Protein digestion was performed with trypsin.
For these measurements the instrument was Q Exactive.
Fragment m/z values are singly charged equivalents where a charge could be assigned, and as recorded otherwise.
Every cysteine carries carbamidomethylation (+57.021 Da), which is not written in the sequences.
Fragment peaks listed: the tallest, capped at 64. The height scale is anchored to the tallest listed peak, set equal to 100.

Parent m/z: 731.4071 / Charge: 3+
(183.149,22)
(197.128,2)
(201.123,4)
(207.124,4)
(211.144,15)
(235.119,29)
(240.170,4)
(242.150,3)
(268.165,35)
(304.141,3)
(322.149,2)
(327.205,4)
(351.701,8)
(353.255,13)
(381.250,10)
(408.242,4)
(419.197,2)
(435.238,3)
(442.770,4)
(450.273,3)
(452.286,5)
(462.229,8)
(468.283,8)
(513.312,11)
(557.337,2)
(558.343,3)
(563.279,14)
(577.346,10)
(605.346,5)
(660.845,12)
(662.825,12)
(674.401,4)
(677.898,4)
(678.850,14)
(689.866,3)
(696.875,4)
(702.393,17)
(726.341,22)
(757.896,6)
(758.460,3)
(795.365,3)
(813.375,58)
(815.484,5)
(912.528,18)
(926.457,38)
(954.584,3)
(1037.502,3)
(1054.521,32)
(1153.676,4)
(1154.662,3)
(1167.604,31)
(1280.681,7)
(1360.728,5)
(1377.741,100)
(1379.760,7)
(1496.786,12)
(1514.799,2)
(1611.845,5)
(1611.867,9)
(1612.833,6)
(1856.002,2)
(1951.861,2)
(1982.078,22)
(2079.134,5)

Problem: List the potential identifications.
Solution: IPGLLSPHPLLQLSYTATDR (prob. 95%) or IPGLSLPHPLLQLSYTATDR (prob. 5%)

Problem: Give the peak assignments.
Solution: 183.149 = a2; 201.123 = int LS; 207.124 = int PH-CO; 211.144 = b2; 235.119 = int PH; 240.170 = a3; 242.150 = int LQ; 268.165 = b3; 304.141 = int SPH-H2O; 322.149 = int SPH; 353.255 = a4; 381.250 = b4; 408.242 = b8++; 435.238 = int LSPH; 452.286 = int PLLQ; 462.229 = y4; 468.283 = int PGLLS; 513.312 = b10++; 558.343 = int PHPLL; 563.279 = y5; 726.341 = y6; 757.896 = y13++; 795.365 = y7-H2O; 813.375 = y7; 815.484 = b8; 912.528 = b9; 926.457 = y8; 1037.502 = y9-NH3; 1054.521 = y9; 1167.604 = y10; 1280.681 = y11; 1360.728 = y12-NH3; 1377.741 = y12; 1496.786 = y13-H2O; 1514.799 = y13; 1611.845 = y14; 1982.078 = y18; 2079.134 = y19

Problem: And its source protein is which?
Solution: Fatty acid synthase (FASN, P49327), residues 1256 to 1275.